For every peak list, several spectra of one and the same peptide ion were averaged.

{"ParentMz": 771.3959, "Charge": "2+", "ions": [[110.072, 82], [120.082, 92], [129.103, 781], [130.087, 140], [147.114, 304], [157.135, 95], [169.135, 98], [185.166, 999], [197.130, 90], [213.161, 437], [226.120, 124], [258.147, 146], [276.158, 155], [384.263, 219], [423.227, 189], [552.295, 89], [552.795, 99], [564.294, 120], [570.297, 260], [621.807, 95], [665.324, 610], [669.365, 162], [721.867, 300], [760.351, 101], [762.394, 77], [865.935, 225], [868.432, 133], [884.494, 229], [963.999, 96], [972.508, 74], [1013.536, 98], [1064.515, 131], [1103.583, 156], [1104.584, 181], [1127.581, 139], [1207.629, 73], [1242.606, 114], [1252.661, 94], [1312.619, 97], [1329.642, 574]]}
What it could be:
* VLSDNESKVFFEK (confidence 0.99)
Elemental formula: C70H108N16O23 | Monoisotopic mass: 1540.7773 Da | Explained intensity: 75% | Bond coverage: 11 of 12 | Order not fixed by the main ion series: S7-K8
Labelled peaks:
- 120.082: immonium F
- 129.103: y1-H2O
- 130.087: y1-NH3
- 147.114: y1
- 185.166: a2
- 213.161: b2
- 258.147: y2-H2O
- 276.158: y2
- 423.227: y3
- 564.294: y9²⁺
- 570.297: y4
- 621.807: y10²⁺
- 665.324: y11²⁺
- 669.365: y5
- 721.867: y12²⁺
- 762.394: p-H2O²⁺
- 884.494: y7
- 972.508: b9
- 1013.536: y8
- 1127.581: y9
- 1242.606: y10
- 1312.619: y11-NH3
- 1329.642: y11

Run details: The sample was sourced from Escherichia coli. Fragment ions were generated by HCD.